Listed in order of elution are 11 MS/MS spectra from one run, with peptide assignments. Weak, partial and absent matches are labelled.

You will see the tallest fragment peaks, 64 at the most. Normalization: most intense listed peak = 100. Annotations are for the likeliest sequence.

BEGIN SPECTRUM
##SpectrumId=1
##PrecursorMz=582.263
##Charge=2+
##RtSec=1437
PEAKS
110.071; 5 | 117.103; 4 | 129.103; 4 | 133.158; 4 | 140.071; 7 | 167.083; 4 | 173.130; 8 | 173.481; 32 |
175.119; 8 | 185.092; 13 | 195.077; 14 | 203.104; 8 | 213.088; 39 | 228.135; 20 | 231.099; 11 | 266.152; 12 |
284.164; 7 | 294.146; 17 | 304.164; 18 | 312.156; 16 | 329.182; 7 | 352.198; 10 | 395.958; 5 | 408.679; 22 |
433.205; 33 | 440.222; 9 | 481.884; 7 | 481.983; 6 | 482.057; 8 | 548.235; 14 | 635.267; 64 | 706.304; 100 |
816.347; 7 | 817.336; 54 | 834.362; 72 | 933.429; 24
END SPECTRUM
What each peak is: -
Match: no reliable match
Neutral mass: 1162.511 Da

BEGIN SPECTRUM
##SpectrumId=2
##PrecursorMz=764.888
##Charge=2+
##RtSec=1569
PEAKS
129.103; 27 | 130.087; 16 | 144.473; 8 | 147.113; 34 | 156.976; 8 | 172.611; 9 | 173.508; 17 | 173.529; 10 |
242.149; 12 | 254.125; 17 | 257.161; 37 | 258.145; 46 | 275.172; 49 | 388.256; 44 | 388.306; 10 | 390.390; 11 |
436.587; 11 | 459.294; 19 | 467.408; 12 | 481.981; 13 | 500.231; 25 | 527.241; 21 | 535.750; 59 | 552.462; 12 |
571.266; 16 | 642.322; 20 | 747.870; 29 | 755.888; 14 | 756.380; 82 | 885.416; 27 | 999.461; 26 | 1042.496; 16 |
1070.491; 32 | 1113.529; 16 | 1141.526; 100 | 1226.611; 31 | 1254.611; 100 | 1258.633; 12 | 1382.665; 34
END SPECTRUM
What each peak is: 147.113: y1; 275.172: y2; 388.256: y3; 459.294: y4; 1258.633: y11; 642.322: b5; 885.416: b7; 999.461: b8; 500.231: b8^2; 1070.491: b9; 535.750: b9^2; 1141.526: b10; 571.266: b10^2; 1254.611: b11; 1382.665: b12; 129.103: y1-H2O; 130.087: y1-NH3; 257.161: y2-H2O; 258.145: y2-NH3; 254.125: b2-NH3; 527.241: b9-NH3^2; 1042.496: a9; 1113.529: a10; 1226.611: a11; 755.888: precursor-H2O^2; 756.380: precursor-NH3^2; 242.149: internal LQ
Match: NRQ[Deamidated]LENENAALQK 0.90
Mods: deamidation on Q3
Bond coverage: 8 of 12
Neutral mass: 1527.761 Da

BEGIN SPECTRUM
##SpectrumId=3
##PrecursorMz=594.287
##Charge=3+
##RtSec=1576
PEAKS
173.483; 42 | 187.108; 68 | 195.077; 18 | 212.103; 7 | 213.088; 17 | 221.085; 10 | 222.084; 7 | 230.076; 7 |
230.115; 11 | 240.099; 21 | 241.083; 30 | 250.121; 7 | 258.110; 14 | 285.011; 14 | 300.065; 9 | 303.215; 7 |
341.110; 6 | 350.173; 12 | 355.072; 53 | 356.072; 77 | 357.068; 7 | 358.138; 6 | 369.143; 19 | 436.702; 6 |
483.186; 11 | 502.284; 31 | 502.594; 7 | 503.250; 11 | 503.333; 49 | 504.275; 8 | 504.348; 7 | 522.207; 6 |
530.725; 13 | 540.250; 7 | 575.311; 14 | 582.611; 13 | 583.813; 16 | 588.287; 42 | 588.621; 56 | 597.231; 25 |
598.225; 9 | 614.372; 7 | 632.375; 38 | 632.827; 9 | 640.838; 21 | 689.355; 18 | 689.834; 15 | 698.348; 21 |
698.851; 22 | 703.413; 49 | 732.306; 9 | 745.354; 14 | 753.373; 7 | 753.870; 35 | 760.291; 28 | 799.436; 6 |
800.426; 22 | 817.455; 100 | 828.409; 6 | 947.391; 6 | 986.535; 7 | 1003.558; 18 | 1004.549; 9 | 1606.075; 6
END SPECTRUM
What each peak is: 303.215: y2; 503.333: y4; 632.375: y5; 703.413: y6; 817.455: y7; 1003.558: y8; 502.284: y8^2; 583.813: y9^2; 640.838: y10^2; 698.348: y11^2; 258.110: b2; 614.372: y5-H2O; 799.436: y7-H2O; 800.426: y7-NH3; 986.535: y8-NH3; 689.834: y11-NH3^2; 753.373: y12-H2O^2; 753.870: y12-NH3^2; 240.099: b2-H2O; 241.083: b2-NH3; 369.143: b3-NH3; 483.186: b4-H2O; 597.231: b5-H2O; 760.291: b6-H2O; 947.391: b7-NH3; 530.725: b8-H2O^2; 230.115: a2; 588.287: precursor-H2O^3; 588.621: precursor-NH3^3; 230.076: internal DN; 350.173: internal YK[Carboxymethyl]; 358.138: internal QDN; 698.851: y11^2 isotope
Match: QEQDNYK[Carboxymethyl]NAESLRK 0.75 or something unlisted 0.25
Neutral mass: 1779.839 Da

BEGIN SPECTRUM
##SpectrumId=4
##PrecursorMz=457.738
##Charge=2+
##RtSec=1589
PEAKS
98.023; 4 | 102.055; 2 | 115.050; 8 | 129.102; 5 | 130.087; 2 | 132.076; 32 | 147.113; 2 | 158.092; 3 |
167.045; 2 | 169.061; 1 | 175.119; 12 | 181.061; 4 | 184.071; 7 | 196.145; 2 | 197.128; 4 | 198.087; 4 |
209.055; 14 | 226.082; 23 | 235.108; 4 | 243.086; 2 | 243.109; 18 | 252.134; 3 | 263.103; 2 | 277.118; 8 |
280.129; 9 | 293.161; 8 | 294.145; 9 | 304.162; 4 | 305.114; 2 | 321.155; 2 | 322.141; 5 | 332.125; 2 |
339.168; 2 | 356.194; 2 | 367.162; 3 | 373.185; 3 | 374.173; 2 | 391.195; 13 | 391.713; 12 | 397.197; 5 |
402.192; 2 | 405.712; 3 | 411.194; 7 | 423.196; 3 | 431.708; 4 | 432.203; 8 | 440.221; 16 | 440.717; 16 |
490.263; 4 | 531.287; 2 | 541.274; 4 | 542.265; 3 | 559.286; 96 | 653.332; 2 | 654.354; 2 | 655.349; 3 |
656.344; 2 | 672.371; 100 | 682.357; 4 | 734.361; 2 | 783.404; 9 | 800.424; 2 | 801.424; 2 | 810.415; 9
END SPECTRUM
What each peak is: 175.119: y1; 304.162: y2; 391.195: y3; 490.263: y4; 559.286: y5; 672.371: y6; 800.424: y7; 243.109: b2; 356.194: b3; 158.092: y1-NH3; 373.185: y3-H2O; 374.173: y3-NH3; 541.274: y5-H2O; 542.265: y5-NH3; 654.354: y6-H2O; 655.349: y6-NH3; 783.404: y7-NH3; 391.713: y7-H2O^2; 226.082: b2-NH3; 339.168: b3-NH3; 102.055: imm E
Match: NQLS[Dehydrated]VSER 0.90
Mods: dehydration on S4
Bond coverage: 7 of 7
Neutral mass: 913.461 Da

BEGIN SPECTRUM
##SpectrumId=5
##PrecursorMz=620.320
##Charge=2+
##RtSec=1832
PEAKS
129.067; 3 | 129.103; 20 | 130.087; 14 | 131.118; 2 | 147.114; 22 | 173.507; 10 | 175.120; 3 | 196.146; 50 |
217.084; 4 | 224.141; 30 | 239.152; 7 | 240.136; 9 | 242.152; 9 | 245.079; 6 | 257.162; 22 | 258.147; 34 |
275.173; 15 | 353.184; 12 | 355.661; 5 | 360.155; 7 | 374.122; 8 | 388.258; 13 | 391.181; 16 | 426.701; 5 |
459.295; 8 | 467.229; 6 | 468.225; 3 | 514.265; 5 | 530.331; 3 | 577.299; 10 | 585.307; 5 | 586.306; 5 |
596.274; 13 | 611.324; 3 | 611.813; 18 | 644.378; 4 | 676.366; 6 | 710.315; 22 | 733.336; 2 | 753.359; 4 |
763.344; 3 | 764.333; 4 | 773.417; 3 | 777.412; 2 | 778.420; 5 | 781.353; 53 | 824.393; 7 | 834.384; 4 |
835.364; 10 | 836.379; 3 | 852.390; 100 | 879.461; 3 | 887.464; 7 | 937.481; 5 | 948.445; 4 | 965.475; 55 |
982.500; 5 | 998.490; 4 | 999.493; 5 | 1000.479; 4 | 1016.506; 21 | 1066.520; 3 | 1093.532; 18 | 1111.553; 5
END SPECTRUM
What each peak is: 147.114: y1; 275.173: y2; 388.258: y3; 459.295: y4; 530.331: y5; 644.378: y6; 773.417: y7; 887.464: y8; 998.490: y9; 242.152: b2; 353.184: b3; 467.229: b4; 596.274: b5; 710.315: b6; 781.353: b7; 852.390: b8; 965.475: b9; 1093.532: b10; 129.103: y1-H2O; 130.087: y1-NH3; 257.162: y2-H2O; 258.147: y2-NH3; 224.141: b2-H2O; 763.344: b7-H2O; 764.333: b7-NH3; 834.384: b8-H2O; 835.364: b8-NH3; 948.445: b9-NH3; 753.359: a7; 824.393: a8; 937.481: a9; 611.324: precursor-H2O^2; 611.813: precursor-NH3^2
Match: QLE[Dehydrated]NENAALQK 0.50 or something unlisted 0.50
Neutral mass: 1238.625 Da

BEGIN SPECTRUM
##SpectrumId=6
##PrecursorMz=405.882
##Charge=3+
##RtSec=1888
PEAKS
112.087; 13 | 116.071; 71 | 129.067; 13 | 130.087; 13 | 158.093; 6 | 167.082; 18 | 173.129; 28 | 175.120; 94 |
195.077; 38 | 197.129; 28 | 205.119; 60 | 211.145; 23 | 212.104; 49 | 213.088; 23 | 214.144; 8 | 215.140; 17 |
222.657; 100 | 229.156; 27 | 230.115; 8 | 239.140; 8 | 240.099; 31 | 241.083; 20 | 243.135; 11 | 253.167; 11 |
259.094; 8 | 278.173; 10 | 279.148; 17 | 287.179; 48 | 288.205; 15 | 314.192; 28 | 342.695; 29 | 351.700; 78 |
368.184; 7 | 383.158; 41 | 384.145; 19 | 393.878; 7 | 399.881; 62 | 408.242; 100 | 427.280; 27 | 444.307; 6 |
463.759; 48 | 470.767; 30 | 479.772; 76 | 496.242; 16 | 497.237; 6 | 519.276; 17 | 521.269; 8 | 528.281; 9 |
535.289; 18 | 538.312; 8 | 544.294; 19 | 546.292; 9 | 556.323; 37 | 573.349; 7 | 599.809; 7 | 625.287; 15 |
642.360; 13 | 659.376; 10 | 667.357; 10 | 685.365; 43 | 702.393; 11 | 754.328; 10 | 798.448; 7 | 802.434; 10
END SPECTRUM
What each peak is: 175.120: y1; 444.307: y3; 222.657: y3^2; 573.349: y4; 287.179: y4^2; 702.393: y5; 351.700: y5^2; 408.242: y6^2; 479.772: y7^2; 544.294: y8^2; 521.269: b8^2; 158.093: y1-NH3; 314.192: y2-NH3; 427.280: y3-NH3; 214.144: y3-NH3^2; 556.323: y4-NH3; 278.173: y4-H2O^2; 685.365: y5-NH3; 342.695: y5-H2O^2; 798.448: y6-NH3; 470.767: y7-H2O^2; 535.289: y8-H2O^2; 240.099: b2-H2O; 241.083: b2-NH3; 383.158: b3-H2O; 384.145: b3-NH3; 496.242: b4-H2O; 625.287: b5-H2O; 754.328: b6-H2O; 230.115: a2; 399.881: precursor-H2O^3; 215.140: internal LE-CO; 243.135: internal LE; 259.094: internal EE; 528.281: internal EEIR; 112.087: imm R-NH3
Match: QEE[Methyl]LEEIRR 0.90
Mods: methylation on E3
Bond coverage: 7 of 8
Neutral mass: 1214.624 Da

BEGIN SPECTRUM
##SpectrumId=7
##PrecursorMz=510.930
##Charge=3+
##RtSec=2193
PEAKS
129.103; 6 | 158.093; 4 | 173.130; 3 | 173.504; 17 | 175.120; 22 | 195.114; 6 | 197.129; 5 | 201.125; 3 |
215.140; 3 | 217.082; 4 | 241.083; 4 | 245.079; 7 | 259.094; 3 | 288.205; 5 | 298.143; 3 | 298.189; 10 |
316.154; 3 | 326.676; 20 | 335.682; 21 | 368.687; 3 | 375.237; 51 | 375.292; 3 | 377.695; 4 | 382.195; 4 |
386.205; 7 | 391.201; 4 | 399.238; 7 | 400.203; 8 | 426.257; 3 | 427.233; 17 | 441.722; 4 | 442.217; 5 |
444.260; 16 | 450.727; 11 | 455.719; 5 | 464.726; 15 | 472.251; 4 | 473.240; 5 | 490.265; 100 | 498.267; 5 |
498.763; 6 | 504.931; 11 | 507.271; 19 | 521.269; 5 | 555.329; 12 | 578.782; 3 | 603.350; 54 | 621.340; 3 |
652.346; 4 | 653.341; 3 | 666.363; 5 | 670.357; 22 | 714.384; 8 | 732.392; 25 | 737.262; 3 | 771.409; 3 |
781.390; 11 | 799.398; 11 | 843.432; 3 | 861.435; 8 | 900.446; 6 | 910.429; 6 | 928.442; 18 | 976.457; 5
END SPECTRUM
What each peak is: 175.120: y1; 288.205: y2; 375.237: y3; 490.265: y4; 603.350: y5; 732.392: y6; 861.435: y7; 976.457: y8; 298.189: b2; 427.233: b3; 555.329: b4; 670.357: b5; 335.682: b5^2; 799.398: b6; 400.203: b6^2; 928.442: b7; 464.726: b7^2; 521.269: b8^2; 578.782: b9^2; 158.093: y1-NH3; 472.251: y4-H2O; 473.240: y4-NH3; 714.384: y6-H2O; 843.432: y7-H2O; 652.346: b5-H2O; 326.676: b5-H2O^2; 781.390: b6-H2O; 391.201: b6-H2O^2; 910.429: b7-H2O; 455.719: b7-H2O^2; 399.238: a3; 771.409: a6; 900.446: a7; 504.931: precursor-H2O^3; 173.130: internal SI-CO; 201.125: internal SI; 217.082: internal DE-CO; 241.083: internal EE-H2O; 245.079: internal DE; 259.094: internal EE; 298.143: internal IDS-H2O; 316.154: internal IDS
Match: [Formyl]-LREKDEEIDSIR 0.90
Mods: formylation on the N-terminus
Bond coverage: 10 of 11
Neutral mass: 1529.768 Da

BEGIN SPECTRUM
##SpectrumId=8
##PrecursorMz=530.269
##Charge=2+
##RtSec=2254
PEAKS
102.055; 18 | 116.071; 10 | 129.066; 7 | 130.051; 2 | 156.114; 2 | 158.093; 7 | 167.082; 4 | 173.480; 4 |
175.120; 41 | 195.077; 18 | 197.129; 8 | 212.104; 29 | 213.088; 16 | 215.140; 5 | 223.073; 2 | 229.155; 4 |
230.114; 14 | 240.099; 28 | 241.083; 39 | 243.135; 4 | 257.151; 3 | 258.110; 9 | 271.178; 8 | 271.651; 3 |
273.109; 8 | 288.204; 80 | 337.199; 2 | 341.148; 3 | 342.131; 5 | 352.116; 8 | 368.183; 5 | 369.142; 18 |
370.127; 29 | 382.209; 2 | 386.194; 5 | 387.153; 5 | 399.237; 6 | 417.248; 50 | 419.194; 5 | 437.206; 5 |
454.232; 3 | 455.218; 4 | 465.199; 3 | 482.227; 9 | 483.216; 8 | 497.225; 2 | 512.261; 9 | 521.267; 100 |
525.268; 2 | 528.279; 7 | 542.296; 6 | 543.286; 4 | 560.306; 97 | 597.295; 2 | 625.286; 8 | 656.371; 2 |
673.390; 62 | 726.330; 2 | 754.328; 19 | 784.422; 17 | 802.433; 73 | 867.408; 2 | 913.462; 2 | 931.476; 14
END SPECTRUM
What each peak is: 175.120: y1; 288.204: y2; 417.248: y3; 560.306: y4; 673.390: y5; 337.199: y5^2; 802.433: y6; 931.476: y7; 258.110: b2; 387.153: b3; 158.093: y1-NH3; 271.178: y2-NH3; 399.237: y3-H2O; 542.296: y4-H2O; 271.651: y4-H2O^2; 656.371: y5-NH3; 784.422: y6-H2O; 913.462: y7-H2O; 240.099: b2-H2O; 241.083: b2-NH3; 369.142: b3-H2O; 370.127: b3-NH3; 482.227: b4-H2O; 483.216: b4-NH3; 625.286: b5-H2O; 754.328: b6-H2O; 867.408: b7-H2O; 230.114: a2; 521.267: precursor-H2O^2; 215.140: internal EL-CO; 229.155: internal LE[Methyl]-CO; 243.135: internal EL; 257.151: internal LE[Methyl]; 273.109: internal E[Methyl]E; 368.183: internal ELE[Methyl]-H2O; 386.194: internal ELE[Methyl]; 102.055: imm E
Match: QEELE[Methyl]EIR 0.90
Mods: methylation on E5
Bond coverage: 7 of 7
Neutral mass: 1058.523 Da

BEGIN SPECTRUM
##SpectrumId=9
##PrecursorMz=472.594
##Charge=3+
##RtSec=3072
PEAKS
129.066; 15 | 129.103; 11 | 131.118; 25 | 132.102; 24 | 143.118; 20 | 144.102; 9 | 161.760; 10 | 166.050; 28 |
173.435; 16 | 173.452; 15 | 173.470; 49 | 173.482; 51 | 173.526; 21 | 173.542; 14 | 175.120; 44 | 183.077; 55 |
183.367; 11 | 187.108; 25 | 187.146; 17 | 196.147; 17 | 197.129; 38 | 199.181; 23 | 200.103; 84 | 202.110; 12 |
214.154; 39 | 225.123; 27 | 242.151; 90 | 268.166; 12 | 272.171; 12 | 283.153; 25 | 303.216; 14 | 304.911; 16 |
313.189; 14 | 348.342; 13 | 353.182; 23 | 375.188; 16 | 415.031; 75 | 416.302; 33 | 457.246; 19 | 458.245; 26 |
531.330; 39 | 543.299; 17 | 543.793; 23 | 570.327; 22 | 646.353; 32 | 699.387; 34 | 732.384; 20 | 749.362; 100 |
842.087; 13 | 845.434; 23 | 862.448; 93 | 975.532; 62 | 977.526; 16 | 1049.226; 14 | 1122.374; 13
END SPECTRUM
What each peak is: 175.120: y1; 303.216: y2; 416.302: y3; 531.330: y4; 646.353: y5; 749.362: y6; 375.188: y6^2; 862.448: y7; 975.532: y8; 200.103: b2; 313.189: b3; 543.299: y9-H2O^2; 543.793: y9-NH3^2; 183.077: b2-NH3; 214.154: internal QL-CO; 242.151: internal QL; 458.245: internal QILC
Match: AQLQILCDDLKR 0.99
Mods: none
Bond coverage: 10 of 11
Neutral mass: 1414.760 Da

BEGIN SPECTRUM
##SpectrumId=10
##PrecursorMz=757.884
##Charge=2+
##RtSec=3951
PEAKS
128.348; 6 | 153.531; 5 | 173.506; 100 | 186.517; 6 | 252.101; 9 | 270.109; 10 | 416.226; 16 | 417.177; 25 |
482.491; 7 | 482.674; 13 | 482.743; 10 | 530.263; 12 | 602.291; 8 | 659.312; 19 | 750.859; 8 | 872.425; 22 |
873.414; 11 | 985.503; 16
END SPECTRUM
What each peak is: 416.226: y4; 602.291: y6; 659.312: y7; 872.425: y9; 985.503: y10; 270.109: b3; 417.177: b4; 530.263: b5; 252.101: b3-H2O
Match: [Formyl]-GSPFLLNVGGEPSGR 0.75 or GS[Formyl]PFLLNVGGEPSGR 0.10
The peaks do not settle the modification site.
Neutral mass: 1513.753 Da

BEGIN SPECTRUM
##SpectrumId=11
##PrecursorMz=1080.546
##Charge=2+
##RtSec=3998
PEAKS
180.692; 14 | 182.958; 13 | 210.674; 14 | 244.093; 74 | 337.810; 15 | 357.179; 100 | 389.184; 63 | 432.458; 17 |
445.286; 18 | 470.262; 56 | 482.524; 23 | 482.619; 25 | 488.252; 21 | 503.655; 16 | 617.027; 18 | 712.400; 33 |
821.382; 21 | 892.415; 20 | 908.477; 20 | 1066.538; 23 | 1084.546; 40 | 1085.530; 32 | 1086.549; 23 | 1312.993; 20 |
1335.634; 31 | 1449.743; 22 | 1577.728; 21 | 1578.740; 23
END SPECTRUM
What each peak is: 445.286: y4; 821.382: y7; 892.415: y8; 1335.634: y12; 1577.728: y14; 244.093: b2; 357.179: b3; 470.262: b4; 712.400: b6; 1578.740: y14 isotope
Match: N[Deamidated]QLIIEIDSLQAM[Oxidation]NDGLQK 0.60 or NQ[Deamidated]LIIEIDSLQAM[Oxidation]NDGLQK 0.35
The peaks do not settle the modification site.
Neutral mass: 2159.077 Da

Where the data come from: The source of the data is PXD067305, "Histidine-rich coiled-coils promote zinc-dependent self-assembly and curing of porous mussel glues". This sample is of Mytilus edulis origin. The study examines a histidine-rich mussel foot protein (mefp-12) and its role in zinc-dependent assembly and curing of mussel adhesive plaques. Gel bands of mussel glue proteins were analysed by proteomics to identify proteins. Cleaved with trypsin. The mass spectrometer used for acquisition was Orbitrap Fusion.